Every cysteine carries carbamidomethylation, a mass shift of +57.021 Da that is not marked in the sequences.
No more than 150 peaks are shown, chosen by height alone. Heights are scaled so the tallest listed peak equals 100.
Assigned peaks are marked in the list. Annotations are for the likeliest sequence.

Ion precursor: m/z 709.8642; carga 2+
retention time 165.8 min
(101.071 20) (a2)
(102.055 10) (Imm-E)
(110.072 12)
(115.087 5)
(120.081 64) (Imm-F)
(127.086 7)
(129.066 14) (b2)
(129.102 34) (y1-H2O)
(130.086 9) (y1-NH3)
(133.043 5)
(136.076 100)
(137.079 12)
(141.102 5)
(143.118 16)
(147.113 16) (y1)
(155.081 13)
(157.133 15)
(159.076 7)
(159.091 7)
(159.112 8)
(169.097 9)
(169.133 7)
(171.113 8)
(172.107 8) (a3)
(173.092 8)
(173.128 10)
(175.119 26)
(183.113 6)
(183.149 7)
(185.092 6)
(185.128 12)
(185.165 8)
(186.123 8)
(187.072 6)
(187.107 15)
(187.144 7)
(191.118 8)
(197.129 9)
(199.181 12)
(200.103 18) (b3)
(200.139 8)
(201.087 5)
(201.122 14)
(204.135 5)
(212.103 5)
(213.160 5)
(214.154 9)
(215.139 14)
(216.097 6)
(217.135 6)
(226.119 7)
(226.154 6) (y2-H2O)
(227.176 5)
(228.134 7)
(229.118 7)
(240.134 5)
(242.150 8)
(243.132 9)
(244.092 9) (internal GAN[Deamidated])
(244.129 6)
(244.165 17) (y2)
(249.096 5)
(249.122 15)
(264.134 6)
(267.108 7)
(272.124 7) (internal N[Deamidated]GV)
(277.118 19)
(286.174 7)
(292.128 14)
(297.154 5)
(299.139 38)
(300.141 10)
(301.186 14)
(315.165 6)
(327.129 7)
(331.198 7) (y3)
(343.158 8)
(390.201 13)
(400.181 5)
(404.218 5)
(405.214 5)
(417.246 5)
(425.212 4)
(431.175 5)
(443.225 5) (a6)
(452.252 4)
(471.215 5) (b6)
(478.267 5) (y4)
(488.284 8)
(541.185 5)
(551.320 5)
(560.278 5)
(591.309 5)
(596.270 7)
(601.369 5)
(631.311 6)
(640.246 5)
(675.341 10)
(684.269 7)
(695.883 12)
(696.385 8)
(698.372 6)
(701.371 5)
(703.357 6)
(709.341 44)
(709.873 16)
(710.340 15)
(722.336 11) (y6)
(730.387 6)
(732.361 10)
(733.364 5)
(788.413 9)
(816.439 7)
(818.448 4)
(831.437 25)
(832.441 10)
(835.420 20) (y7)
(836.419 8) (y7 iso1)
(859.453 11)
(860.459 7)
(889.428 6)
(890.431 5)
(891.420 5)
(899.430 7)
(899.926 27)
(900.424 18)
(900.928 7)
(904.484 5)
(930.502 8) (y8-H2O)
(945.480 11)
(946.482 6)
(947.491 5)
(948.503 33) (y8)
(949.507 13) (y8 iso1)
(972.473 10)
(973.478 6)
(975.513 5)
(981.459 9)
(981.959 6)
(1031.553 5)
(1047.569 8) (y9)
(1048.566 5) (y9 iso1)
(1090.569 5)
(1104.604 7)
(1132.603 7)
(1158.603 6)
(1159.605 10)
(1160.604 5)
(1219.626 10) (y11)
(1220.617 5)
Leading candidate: AGAN[Deamidated]GVLLDEFSPK - very strong
Modified residues: deamidation on N4; Chemical formula: C63H99N15O22; Monoisotopic mass: 1417.7089 Da; Matched intensity: 24%; Backbone bonds with an ion: 10 of 13; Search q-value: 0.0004; Precursor neutral mass: 1417.714 Da; Residues the ladder does not order: A1-G2, N4-G5, D9-E10

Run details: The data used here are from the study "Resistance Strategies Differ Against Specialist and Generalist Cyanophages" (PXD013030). Recorded for this sample: organism: Synechococcus; treatment: cyanophage infection. Protein cleavage by trypsin. Precursors were fragmented using HCD; instrument: Q Exactive.